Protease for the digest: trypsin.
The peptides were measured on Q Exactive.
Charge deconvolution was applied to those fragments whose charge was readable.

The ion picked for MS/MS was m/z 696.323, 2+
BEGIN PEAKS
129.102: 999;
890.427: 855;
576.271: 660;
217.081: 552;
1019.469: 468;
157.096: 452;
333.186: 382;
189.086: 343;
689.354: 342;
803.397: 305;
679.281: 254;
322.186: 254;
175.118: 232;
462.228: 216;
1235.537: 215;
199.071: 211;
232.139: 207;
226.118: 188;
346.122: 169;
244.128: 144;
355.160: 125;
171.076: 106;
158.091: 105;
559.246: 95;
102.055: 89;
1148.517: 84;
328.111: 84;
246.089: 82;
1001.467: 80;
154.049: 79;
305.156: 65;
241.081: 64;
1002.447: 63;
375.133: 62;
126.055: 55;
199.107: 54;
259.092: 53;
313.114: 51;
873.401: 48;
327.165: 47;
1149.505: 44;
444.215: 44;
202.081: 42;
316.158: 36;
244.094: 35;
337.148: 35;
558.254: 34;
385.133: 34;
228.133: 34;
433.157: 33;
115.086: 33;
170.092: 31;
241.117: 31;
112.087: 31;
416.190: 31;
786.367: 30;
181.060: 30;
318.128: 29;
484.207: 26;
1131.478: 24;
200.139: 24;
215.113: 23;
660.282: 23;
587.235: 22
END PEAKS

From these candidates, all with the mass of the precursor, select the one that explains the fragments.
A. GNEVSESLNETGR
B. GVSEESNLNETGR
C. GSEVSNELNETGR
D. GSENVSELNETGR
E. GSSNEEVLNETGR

Chosen: B (GVSEESNLNETGR). The number of matched b and y ions is 6 for A, 13 for B, 7 for C, 6 for D and 6 for E.

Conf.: secure
Ion assignments:
102.055  E immonium
112.087  R-NH3 immonium
129.102  a2
157.096  b2
158.091  y1-NH3
175.118  y1
189.086  int(SE-CO)
199.071  int(SE-H2O)
200.139  int(NL-CO)
202.081  int(SN)
215.113  y2-NH3
217.081  int(SE)
226.118  b3-H2O
228.133  int(NL)
232.139  y2
241.081  int(EE-H2O)
244.094  int(NE)
244.128  b3
259.092  int(EE)
316.158  y3-NH3
328.111  int(SEE-H2O)
333.186  y3
346.122  int(SEE)
355.160  b4-H2O
433.157  int(SEES)
444.215  y4-H2O
462.228  y4
484.207  b5-H2O
559.246  y5-NH3
576.271  y5
689.354  y6
786.367  y7-NH3
803.397  y7
873.401  y8-NH3
890.427  y8
1001.467  y9-H2O
1002.447  y9-NH3
1019.469  y9
1131.478  y10-NH3
1148.517  y10
1235.537  y11